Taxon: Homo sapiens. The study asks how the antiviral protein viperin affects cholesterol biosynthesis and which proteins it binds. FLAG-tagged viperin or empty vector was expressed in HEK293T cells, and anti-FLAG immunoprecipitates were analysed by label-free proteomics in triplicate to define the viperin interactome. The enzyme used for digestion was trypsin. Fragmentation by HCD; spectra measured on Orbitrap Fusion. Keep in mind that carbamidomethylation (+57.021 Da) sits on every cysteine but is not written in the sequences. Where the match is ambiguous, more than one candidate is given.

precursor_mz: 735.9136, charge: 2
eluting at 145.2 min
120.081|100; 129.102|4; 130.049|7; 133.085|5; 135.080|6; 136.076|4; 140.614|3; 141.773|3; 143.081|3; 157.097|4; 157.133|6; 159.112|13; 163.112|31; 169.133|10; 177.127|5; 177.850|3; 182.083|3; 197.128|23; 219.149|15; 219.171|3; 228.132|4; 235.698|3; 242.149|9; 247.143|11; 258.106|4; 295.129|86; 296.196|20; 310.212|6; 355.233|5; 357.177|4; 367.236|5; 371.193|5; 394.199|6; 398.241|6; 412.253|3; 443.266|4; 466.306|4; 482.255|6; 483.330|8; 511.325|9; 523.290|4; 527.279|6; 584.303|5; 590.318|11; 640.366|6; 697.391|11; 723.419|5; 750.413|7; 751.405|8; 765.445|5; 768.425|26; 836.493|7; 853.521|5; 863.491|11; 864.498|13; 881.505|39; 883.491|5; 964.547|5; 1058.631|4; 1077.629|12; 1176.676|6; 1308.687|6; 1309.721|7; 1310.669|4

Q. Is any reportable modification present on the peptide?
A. None.

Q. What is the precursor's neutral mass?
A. In daltons, 1469.813, from (m/z − 1.00728) × 2.

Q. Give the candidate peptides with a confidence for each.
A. ALGLGVEQLPVVFE [0.99]

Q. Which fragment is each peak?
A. {"y2+": 295.129, "y3+": 394.199, "y5+": 590.318, "b3+": 242.149, "b4+": 355.233, "b5+": 412.253, "b6+": 511.325, "b7+": 640.366, "b8+": 768.425, "b9+": 881.505, "b11+": 1077.629, "y1-H2O+": 130.049, "b8-H2O+": 750.413, "b8-NH3+": 751.405, "b9-H2O+": 863.491, "a2+": 157.133, "a6+": 483.330, "int. GV-CO": 129.102, "int. GV": 157.097, "int. PV-CO": 169.133, "int. PV": 197.128, "int. VF-CO": 219.149, "int. GLG": 228.132, "int. VF": 247.143, "int. EQ": 258.106, "int. PVV": 296.196, "int. LPV": 310.212, "int. VEQ": 357.177, "int. EQL": 371.193, "int. PVVF": 443.266, "imm F": 120.081}

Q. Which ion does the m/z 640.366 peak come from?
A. The peak at m/z 640.366 is the ion b7+, which here means the first 7 residues (ALGLGVE), charge 1+.